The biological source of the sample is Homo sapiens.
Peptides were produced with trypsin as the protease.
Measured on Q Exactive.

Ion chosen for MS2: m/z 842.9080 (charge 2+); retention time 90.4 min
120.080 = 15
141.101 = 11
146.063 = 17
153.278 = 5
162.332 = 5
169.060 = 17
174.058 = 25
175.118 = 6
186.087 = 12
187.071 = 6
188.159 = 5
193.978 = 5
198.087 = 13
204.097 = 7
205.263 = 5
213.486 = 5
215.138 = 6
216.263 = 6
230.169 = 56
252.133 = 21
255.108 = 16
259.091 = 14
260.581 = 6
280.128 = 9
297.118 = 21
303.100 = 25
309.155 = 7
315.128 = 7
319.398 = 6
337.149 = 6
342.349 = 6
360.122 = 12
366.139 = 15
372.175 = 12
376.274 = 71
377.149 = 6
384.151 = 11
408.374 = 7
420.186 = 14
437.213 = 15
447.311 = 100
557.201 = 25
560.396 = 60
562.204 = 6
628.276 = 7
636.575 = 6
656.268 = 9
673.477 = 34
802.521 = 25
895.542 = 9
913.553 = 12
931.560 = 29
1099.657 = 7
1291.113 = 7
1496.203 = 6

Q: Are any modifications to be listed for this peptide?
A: Yes, this peptide carries acetylation on the N-terminus, phosphorylation on S5 and a TMT 6/10/11-plex tag on K12.

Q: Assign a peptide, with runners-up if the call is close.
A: (ac)-MEGQS(ph)VEELLAK(tmt)
Estimated probability: 0.99

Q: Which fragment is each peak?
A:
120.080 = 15 unknown
141.101 = 11 unknown
146.063 = 17 a1
153.278 = 5 unknown
162.332 = 5 unknown
169.060 = 17 int EG-H2O
174.058 = 25 b1
175.118 = 6 unknown
186.087 = 12 int GQ
187.071 = 6 int EG
188.159 = 5 unknown
193.978 = 5 unknown
198.087 = 13 unknown
204.097 = 7 unknown
205.263 = 5 unknown
213.486 = 5 unknown
215.138 = 6 unknown
216.263 = 6 unknown
230.169 = 56 whole tag
252.133 = 21 unknown
255.108 = 16 unknown
259.091 = 14 int EE
260.581 = 6 unknown
280.128 = 9 unknown
297.118 = 21 int EGQ-H2O
303.100 = 25 b2
309.155 = 7 unknown
315.128 = 7 int EGQ
319.398 = 6 unknown
337.149 = 6 unknown
342.349 = 6 unknown
360.122 = 12 b3
366.139 = 15 unknown
372.175 = 12 int EEL
376.274 = 71 y1
377.149 = 6 unknown
384.151 = 11 unknown
408.374 = 7 unknown
420.186 = 14 unknown
437.213 = 15 unknown
447.311 = 100 y2
557.201 = 25 b5-H3PO4
560.396 = 60 y3
562.204 = 6 unknown
628.276 = 7 unknown
636.575 = 6 unknown
656.268 = 9 b6-H3PO4
673.477 = 34 y4
802.521 = 25 y5
895.542 = 9 unknown
913.553 = 12 y6-H2O
931.560 = 29 y6
1099.657 = 7 y8-H3PO4
1291.113 = 7 unknown
1496.203 = 6 unknown

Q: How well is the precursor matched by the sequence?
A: By calculation the m/z is 842.9069, which means an error of +1.2 ppm.

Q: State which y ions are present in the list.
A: y1, y2, y3, y4, y5 and y6.

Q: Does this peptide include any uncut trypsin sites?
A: The peptide contains none.